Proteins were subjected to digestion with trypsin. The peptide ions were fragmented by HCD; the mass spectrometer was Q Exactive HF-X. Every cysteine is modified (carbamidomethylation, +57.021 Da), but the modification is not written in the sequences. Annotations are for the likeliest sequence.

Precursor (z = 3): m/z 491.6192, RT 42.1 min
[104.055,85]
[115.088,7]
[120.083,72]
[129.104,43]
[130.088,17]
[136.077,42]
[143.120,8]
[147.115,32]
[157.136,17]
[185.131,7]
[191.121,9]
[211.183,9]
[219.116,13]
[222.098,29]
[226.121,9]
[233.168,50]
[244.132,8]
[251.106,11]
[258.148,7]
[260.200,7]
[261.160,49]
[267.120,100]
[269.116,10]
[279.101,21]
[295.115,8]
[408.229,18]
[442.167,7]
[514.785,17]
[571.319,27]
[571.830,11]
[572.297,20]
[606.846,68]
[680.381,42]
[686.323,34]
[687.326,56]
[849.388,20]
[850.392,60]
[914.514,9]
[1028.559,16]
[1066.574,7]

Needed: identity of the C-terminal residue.
Lysine, K.

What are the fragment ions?
147.115 = y1 +K, 914.514 = y8, 1028.559 = y9 +N, 514.785 = y9(2+), 571.319 = y10(2+) +L, 606.846 = y11(2+) +A, 680.381 = y12(2+) +F, 261.160 = b2 +IF, 129.104 = y1-H2O, 130.088 = y1-NH3, 258.148 = y2-H2O, 233.168 = a2, 120.083 = imm F

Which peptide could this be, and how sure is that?
IFALNSNRPLAEK
Reliability: 99%

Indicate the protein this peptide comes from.
Ribose-phosphate pyrophosphokinase (prs, A0AAW9JZW1, Carnobacterium maltaromaticum), residues 12 to 24.

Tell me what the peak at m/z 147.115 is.
m/z 147.115 is identified as y1, representing the last residue (K), charge 1+.